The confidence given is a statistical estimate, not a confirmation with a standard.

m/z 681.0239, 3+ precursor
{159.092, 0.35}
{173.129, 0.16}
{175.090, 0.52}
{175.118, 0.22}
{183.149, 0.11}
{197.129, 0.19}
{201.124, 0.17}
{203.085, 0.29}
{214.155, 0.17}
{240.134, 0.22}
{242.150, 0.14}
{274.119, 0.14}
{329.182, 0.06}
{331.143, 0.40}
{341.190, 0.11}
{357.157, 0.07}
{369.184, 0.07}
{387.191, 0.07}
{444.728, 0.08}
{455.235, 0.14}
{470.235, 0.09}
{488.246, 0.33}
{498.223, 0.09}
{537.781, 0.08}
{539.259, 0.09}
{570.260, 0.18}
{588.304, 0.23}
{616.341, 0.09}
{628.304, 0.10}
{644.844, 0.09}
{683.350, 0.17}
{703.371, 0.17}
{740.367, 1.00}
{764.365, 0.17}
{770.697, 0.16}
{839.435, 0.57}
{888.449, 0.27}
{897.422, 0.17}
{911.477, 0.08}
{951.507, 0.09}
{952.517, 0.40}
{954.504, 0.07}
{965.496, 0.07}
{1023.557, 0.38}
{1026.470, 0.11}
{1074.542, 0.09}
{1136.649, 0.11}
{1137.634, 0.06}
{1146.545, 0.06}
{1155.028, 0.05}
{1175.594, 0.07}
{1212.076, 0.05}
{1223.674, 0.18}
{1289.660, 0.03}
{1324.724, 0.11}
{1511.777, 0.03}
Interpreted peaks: 341.190 [y3], 455.235 [y4], 570.260 [y5], 683.350 [y6], 740.367 [y7], 839.435 [y8], 952.517 [y9], 1023.557 [y10], 1136.649 [y11], 1223.674 [y12], 1324.724 [y13], 203.085 [b2], 331.143 [b3], 911.477 [y17-NH3²⁺], 175.090 [a2], 173.129 [internal-LS-CO], 201.124 [internal-LS], 214.155 [internal-QL-CO], 242.150 [internal-QL], 274.119 [internal-SW], 329.182 [internal-QLS], 488.246 [internal-LSWT], 159.092 [Imm-W]
Match: AMQLSWTSLALVGIDNHGK (confidence 99%)
Calculated mass: 2040.0462 Da; Error: +1.8 ppm; Bond coverage: 13 of 18; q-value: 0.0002; Protein: Mediator of RNA polymerase II transcription subunit 16 (Med16, Q6PGF3)

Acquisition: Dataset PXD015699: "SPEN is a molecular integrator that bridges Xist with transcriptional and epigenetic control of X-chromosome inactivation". Material from Mus musculus was analysed. Sample details: material: nuclear extract; extract: GFP-trap immunoprecipitate. Digested with trypsin. The measurements used Q Exactive HF-X as the mass spectrometer and HCD for fragmentation.